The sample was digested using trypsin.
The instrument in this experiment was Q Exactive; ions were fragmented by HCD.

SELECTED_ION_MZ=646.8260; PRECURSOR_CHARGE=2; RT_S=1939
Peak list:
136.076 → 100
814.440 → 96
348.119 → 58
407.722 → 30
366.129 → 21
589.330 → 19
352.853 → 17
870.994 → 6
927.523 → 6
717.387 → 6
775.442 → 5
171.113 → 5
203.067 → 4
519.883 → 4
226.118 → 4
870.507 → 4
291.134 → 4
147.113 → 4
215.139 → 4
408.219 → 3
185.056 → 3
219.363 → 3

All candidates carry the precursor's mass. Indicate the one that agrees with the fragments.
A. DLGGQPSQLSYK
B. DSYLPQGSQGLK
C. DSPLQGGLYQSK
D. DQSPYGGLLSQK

The answer is DSYLPQGSQGLK, option B. b and y ions that find a matching peak: 1 for A, 8 for B, 2 for C and 1 for D.

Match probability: 99%
Annotation: {"136.076": "Y immonium", "147.113": "y1", "171.113": "internal GL", "185.056": "b2-H2O", "203.067": "b2", "226.118": "internal PQ", "348.119": "b3-H2O", "366.129": "b3", "407.722": "y8^2+", "589.330": "y6", "717.387": "y7", "814.440": "y8", "927.523": "y9"}